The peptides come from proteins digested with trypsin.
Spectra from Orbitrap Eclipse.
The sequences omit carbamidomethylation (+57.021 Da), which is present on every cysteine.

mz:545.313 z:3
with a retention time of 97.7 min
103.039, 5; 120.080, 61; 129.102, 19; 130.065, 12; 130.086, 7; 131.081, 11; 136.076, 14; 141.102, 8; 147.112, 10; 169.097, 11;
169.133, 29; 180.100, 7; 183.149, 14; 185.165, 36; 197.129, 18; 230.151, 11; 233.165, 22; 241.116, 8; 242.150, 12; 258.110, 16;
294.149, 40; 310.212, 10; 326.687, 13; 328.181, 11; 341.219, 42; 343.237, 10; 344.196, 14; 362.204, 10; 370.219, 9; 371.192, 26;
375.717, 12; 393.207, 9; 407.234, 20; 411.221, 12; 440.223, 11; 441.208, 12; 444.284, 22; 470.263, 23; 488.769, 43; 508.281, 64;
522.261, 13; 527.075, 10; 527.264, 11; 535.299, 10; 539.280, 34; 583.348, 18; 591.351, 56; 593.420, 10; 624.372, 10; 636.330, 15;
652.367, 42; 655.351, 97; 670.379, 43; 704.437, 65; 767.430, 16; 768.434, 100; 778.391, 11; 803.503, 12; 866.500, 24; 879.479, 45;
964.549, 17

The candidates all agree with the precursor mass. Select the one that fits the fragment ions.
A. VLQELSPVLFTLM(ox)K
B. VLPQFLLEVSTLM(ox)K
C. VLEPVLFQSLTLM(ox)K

A. b and y ions matched in the spectrum: 14 for A, 5 for B and 4 for C.

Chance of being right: 99%
Identified fragments:
147.112  y1
294.149  y2
407.234  y3
508.281  y4
655.351  y5
328.181  y5²⁺
768.434  y6
964.549  y8
341.219  b3
470.263  b4
583.348  b5
670.379  b6
767.430  b7
866.500  b8
129.102  y1-H2O
130.086  y1-NH3
230.151  y2-CH4SO
343.237  y3-CH4SO
444.284  y4-CH4SO
591.351  y5-CH4SO
704.437  y6-CH4SO
375.717  y6-H2O²⁺
803.503  y7-CH4SO
652.367  b6-H2O
185.165  a2
169.133  PV-CO internal
197.129  PV internal
242.150  LQ internal
258.110  QE internal
310.212  PVL internal
371.192  LQE internal
120.080  imm(F)